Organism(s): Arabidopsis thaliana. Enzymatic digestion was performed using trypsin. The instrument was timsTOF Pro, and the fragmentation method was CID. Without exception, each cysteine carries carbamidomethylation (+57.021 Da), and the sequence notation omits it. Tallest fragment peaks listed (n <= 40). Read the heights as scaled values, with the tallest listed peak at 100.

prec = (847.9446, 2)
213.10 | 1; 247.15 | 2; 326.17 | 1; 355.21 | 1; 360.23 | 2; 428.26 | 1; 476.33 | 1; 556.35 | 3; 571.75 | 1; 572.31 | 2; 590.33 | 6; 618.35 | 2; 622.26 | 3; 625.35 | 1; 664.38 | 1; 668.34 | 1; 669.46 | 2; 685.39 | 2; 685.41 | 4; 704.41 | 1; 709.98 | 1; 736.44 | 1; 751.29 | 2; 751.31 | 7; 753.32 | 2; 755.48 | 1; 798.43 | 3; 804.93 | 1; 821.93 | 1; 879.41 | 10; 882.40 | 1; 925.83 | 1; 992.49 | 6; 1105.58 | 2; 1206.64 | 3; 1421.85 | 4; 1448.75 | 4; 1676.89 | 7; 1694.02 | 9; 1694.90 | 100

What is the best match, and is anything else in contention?
- VFLETLIKETGCER - secure

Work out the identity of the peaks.
247.15 b2+
360.23 b3+
572.31 b5-H2O+
622.26 y5+
668.34 y11++
751.31 y6+
798.43 y13++
879.41 y7+
992.49 y8+
1105.58 y9+
1448.75 y12+
1694.90 precursor+

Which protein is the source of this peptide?
DUF1995 domain-containing protein (C24_LOCUS23364, A0A5S9Y7W3), residues 145 to 158 (other genes whose proteins hold it: 3).

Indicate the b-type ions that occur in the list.
b2 and b3.

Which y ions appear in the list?
y5, y6, y7, y8, y9, y11, y12 and y13.